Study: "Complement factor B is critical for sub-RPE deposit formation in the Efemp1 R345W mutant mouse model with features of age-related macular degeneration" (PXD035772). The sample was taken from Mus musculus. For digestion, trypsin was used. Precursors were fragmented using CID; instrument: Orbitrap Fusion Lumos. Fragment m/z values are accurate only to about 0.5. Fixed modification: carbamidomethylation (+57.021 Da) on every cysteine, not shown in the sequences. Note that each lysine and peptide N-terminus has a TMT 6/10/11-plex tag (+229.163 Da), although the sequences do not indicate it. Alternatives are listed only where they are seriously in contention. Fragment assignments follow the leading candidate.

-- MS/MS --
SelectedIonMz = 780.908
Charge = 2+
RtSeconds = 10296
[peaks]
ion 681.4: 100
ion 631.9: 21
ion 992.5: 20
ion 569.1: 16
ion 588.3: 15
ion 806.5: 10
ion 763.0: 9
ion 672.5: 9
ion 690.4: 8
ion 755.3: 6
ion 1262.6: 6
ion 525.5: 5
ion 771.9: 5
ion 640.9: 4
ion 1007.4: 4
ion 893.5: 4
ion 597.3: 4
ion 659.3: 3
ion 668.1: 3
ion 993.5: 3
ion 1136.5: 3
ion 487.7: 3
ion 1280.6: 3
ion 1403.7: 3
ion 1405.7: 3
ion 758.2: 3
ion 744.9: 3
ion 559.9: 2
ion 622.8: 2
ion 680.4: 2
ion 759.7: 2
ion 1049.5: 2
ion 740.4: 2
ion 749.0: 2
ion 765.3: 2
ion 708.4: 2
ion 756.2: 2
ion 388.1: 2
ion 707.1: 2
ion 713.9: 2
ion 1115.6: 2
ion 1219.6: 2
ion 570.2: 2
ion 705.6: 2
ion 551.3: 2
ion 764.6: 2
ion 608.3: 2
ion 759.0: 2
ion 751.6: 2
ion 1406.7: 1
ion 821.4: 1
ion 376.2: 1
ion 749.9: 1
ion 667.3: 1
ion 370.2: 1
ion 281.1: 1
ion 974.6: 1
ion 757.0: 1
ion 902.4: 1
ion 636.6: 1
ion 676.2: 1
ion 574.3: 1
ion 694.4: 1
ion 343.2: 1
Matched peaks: y2 281.1 | y6 569.1 | y6 iso1 570.2 | b4 588.3 | b5 659.3 | y8 755.3 | y8 iso1 756.2 | p-18^2 771.9 | b6 806.5 | b7 893.5 | b8 992.5 | b8 iso1 993.5 | b9 1049.5 | b10 1136.5 | b12-18 1262.6 | b12 1280.6
Proposed sequence: ISGTAFSVGSGSVY, 99%
PTMs: only the fixed ones
Elemental formula: C67[13C]4H110N15[15N]O23
Intensity explained: 30%
Cleavages seen: 8 of 13
From protein: Proteasome subunit beta type-5 (Psmb5, O55234)
Observed mass: 1559.801 Da
Specificity: one end was not made by the enzyme